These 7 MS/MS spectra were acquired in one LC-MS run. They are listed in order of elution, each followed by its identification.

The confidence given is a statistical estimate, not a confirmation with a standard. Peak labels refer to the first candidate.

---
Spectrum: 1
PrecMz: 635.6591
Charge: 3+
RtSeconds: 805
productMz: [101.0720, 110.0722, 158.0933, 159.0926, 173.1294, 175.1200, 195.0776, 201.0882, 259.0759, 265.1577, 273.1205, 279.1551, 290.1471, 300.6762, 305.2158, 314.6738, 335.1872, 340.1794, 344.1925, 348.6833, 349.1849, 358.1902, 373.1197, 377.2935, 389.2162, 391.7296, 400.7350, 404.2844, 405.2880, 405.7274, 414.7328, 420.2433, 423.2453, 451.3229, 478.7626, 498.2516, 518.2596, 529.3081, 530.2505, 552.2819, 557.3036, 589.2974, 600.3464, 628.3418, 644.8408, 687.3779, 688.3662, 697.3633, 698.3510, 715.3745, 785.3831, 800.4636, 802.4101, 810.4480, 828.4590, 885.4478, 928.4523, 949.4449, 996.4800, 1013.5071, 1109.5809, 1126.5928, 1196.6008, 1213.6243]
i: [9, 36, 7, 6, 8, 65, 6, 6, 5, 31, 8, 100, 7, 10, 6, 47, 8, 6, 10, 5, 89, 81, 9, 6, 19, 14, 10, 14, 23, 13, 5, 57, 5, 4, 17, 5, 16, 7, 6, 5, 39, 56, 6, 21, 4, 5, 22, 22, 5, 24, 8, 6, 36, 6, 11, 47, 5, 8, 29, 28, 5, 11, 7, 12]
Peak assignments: 175.1200 -> y1; 290.1471 -> y2; 389.2162 -> y3; 518.2596 -> y4; 589.2974 -> y5; 688.3662 -> y6; 802.4101 -> y7; 949.4449 -> y8; 420.2433 -> b1; 557.3036 -> b2; 279.1551 -> b2++; 628.3418 -> b3; 314.6738 -> b3++; 715.3745 -> b4; 358.1902 -> b4++; 828.4590 -> b5; 414.7328 -> b5++; 478.7626 -> b6++; 552.2819 -> b7++; 158.0933 -> y1-NH3; 273.1205 -> y2-NH3; 785.3831 -> y7-NH3; 885.4478 -> y8-CH4SO; 1013.5071 -> y9-CH4SO; 530.2505 -> y9-H2O++; 1126.5928 -> y10-CH4SO; 1213.6243 -> y11-CH4SO; 697.3633 -> b4-H2O; 349.1849 -> b4-H2O++; 810.4480 -> b5-H2O; 405.7274 -> b5-H2O++; 529.3081 -> a2; 600.3464 -> a3; 687.3779 -> a4; 800.4636 -> a5; 201.0882 -> AE internal; 101.0720 -> immonium Q; 110.0722 -> immonium H; 305.2158 -> cleaved tag
First choice: [+304.2071]-DHASIQM[+15.9949]NVAEVDR
Probability correct: 0.99

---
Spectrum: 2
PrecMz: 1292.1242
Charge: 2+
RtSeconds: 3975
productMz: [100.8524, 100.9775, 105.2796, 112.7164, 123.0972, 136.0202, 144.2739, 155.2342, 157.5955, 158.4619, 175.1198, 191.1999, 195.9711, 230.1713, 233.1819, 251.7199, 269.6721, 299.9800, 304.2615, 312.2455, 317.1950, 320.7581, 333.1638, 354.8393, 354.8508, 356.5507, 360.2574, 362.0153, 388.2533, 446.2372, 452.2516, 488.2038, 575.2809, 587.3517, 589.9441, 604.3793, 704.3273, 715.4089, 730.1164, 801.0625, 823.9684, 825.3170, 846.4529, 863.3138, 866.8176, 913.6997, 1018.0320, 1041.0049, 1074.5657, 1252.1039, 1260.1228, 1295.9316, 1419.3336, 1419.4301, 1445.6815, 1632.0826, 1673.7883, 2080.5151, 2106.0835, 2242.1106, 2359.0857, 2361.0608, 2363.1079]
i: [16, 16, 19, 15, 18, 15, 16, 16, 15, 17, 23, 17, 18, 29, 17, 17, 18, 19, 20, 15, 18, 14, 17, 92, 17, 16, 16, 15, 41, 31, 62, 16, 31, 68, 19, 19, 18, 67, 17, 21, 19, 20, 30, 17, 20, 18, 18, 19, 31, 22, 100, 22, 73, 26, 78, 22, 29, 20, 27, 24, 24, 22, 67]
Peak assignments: 175.1198 -> y1; 317.1950 -> y3; 446.2372 -> y4; 575.2809 -> y5; 704.3273 -> y6; 1445.6815 -> y12; 1673.7883 -> y14; 452.2516 -> b1; 587.3517 -> b3-CH4SO; 715.4089 -> b4-CH4SO; 846.4529 -> b5-CH4SO; 1074.5657 -> b7-CH4SO; 1260.1228 -> precursor-CH4SO++
First choice: [+304.2071]-M[+15.9949]AQQMLDLEEQLEEEEAAR
Probability correct: 0.90

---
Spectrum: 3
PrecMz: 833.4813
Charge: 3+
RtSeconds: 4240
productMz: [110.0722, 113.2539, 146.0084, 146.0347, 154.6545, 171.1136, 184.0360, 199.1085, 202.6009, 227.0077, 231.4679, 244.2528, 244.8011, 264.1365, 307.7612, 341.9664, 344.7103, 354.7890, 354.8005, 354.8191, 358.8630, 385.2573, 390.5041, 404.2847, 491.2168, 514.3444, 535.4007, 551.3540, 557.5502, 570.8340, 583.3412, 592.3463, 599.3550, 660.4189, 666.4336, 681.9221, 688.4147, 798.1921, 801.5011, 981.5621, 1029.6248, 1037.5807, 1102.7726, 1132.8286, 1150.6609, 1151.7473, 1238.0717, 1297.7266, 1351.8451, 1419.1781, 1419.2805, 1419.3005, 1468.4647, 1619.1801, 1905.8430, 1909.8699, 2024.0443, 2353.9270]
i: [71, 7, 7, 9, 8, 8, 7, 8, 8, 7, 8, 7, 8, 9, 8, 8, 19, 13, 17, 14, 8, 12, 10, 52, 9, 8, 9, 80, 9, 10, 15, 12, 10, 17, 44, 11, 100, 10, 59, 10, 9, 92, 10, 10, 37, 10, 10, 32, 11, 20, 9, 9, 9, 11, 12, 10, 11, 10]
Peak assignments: 385.2573 -> y3; 666.4336 -> y6; 1037.5807 -> y10; 1150.6609 -> y11; 1297.7266 -> y12; 404.2847 -> b1; 551.3540 -> b2; 688.4147 -> b3; 344.7103 -> b3++; 801.5011 -> b4; 592.3463 -> b8-H2O++; 660.4189 -> a3; 171.1136 -> IG internal; 199.1085 -> PT internal; 110.0722 -> immonium H
First choice: [+304.2071]-VFHLPTTTFIGGQEPALPLR
Probability correct: 0.90

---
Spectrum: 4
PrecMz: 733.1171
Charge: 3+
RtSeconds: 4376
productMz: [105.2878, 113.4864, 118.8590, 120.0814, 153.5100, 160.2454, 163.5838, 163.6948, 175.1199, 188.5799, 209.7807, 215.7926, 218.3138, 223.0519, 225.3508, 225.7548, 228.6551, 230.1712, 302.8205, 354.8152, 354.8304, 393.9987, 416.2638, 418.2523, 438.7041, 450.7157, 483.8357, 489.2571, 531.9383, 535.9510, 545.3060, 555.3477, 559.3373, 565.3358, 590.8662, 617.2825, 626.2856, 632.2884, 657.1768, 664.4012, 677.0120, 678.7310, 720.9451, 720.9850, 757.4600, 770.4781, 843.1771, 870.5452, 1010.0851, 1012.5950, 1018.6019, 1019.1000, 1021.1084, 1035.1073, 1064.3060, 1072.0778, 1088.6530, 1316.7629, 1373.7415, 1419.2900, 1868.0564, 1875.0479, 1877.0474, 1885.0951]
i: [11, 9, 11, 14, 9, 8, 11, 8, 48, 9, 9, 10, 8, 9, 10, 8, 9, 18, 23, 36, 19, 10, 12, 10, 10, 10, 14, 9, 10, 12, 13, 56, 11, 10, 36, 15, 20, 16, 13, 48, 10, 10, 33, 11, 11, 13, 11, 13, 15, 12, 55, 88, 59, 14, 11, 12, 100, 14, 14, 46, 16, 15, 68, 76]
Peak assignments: 175.1199 -> y1; 416.2638 -> y3; 545.3060 -> y4; 757.4600 -> y6; 870.5452 -> y7; 1088.6530 -> y9; 1316.7629 -> y11; 555.3477 -> b5++; 590.8662 -> b6++; 664.4012 -> b7++; 720.9451 -> b8++; 770.4781 -> b9++; 120.0814 -> immonium F
First choice: [+304.2071]-SGK[+304.2071]LDAFLVLEQLR
Probability correct: 0.99

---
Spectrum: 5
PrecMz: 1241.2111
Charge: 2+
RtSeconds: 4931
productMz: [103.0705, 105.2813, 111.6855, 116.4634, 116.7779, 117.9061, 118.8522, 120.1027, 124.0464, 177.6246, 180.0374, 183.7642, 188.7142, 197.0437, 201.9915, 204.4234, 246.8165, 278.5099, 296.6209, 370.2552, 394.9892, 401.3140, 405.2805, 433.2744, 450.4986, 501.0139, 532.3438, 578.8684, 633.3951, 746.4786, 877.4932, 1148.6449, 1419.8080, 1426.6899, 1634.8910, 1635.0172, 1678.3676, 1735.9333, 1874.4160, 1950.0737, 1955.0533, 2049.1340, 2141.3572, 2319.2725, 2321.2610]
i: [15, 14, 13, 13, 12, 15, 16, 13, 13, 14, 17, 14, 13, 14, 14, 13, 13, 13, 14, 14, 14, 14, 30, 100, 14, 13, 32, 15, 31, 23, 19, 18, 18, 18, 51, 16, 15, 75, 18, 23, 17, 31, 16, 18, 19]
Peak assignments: 877.4932 -> y7; 1148.6449 -> y10; 1419.8080 -> y13; 1634.8910 -> y16; 1735.9333 -> y17; 1950.0737 -> y19; 2049.1340 -> y20; 433.2744 -> b1; 532.3438 -> b2; 633.3951 -> b3; 746.4786 -> b4; 405.2805 -> a1
First choice: [+304.2071]-QVTITGSAASISLAQYLINAR
Probability correct: 0.90

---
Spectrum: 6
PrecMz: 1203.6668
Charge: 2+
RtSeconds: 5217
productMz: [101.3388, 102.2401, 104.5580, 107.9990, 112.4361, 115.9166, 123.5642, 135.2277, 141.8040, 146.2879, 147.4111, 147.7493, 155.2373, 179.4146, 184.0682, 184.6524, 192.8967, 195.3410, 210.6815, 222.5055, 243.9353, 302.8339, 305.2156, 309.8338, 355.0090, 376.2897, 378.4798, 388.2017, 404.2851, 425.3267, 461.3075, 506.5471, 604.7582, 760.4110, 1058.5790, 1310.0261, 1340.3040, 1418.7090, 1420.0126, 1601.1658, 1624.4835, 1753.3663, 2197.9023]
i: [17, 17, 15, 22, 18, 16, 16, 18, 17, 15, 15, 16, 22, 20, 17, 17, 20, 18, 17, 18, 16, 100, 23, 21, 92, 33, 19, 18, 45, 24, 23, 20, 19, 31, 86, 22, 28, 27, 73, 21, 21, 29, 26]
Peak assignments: 760.4110 -> y7; 1058.5790 -> y10; 1418.7090 -> y14; 404.2851 -> b1; 461.3075 -> b2; 376.2897 -> a1; 305.2156 -> cleaved tag
First choice: [+304.2071]-VGPLGFLSTGDANLPGNFGLR
Probability correct: 0.90

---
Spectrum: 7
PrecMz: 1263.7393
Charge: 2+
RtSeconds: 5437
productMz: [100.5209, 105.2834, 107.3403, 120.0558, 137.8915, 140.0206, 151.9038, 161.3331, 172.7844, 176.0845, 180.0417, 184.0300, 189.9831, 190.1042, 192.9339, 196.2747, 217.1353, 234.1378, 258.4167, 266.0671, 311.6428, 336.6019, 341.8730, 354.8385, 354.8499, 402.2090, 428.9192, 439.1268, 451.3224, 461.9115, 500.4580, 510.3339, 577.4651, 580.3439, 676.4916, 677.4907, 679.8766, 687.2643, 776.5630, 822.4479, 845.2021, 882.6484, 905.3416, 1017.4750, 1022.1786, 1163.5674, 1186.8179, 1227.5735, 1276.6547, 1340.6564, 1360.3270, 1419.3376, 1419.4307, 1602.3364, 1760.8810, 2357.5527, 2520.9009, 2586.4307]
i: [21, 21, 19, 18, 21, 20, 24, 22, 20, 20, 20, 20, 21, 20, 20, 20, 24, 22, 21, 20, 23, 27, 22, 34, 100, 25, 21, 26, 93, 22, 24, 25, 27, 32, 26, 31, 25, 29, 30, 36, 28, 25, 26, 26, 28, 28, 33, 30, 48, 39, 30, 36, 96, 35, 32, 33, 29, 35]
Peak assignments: 451.3224 -> y1; 677.4907 -> y3; 776.5630 -> y4; 1186.8179 -> y8; 580.3439 -> b3; 822.4479 -> b5; 1227.5735 -> b8; 1340.6564 -> b9; 1163.5674 -> b8-CH4SO; 1276.6547 -> b9-CH4SO
First choice: [+304.2071]-FGAQNEEM[+15.9949]LPSILVLLK[+304.2071]
Probability correct: 0.90

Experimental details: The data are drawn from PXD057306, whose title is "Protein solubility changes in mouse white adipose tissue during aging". The sample derives from Mus musculus. Experimental condition: run type: fraction series; material: white adipose tissue; fraction: basic pH reverse phase fraction 12. The enzyme used for digestion was trypsin. Instrument used: Q Exactive HF. Fragmentation used: HCD.